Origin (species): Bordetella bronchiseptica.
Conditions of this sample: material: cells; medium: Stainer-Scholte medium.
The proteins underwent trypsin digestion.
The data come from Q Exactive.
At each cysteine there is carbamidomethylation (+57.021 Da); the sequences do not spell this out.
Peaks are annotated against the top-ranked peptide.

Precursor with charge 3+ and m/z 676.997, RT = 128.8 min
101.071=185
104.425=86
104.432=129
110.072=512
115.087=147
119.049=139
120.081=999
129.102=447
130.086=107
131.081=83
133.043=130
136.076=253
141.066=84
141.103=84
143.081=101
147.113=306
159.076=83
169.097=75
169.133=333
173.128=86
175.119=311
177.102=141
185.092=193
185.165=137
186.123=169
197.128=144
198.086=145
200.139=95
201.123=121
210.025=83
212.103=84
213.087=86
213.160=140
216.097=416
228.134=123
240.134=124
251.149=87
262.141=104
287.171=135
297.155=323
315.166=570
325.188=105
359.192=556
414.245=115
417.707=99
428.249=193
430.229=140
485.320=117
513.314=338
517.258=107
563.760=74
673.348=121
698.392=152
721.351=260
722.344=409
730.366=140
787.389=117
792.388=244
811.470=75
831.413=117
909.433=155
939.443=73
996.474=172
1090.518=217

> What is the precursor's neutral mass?
2027.969 Da, where the mass equals 3 times (m/z − 1.00728).

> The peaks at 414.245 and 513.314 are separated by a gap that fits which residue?
Between the peaks lies a gap of 99.069, matching valine (V), for which the residue mass is 99.068.

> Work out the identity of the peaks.
147.113 (y1); 262.141 (y2); 359.192 (y3); 430.229 (y4); 517.258 (y5); 721.351 (y7); 792.388 (y8); 996.474 (y10); 414.245 (b4); 513.314 (b5); 673.348 (b6); 730.366 (b7); 831.413 (b8); 129.102 (y1-18); 130.086 (y1-17); 485.320 (a5); 120.081 (imm. F); 133.043 (imm. C(cam))

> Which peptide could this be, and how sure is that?
- RGTVVCGTTTGFAGFSAPDK (confidence 0.99)

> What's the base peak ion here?
You are looking at imm. F at m/z 120.081, which corresponds to the immonium ion of phenylalanine.

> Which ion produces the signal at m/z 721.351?
m/z 721.351 represents y7, namely the last 7 residues (GFSAPDK), charge 1+.